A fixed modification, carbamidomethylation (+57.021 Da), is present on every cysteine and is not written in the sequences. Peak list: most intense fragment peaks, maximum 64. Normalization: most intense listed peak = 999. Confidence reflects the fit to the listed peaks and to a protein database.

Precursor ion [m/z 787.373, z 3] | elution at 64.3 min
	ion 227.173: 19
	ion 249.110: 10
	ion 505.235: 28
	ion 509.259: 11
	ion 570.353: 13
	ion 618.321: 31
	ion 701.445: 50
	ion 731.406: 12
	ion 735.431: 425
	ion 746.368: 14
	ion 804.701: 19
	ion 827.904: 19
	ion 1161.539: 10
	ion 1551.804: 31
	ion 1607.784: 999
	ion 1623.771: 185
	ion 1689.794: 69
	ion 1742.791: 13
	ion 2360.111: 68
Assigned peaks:
* 505.235 = y5
* 618.321 = y6 +I
* 731.406 = y7 +I
* 1742.791 = b16
* 2360.111 = p
Peptide candidates:
1) LQYVGEDPTDSGGYFIIGGSER, 0.60
2) something unlisted, 0.40

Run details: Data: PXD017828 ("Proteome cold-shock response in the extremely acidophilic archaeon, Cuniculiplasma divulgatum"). Sample from Cuniculiplasma divulgatum. Sample details: strain: S5 (JCM 30642T); material: cells; medium: modified DSMZ medium 88. The protease here was trypsin.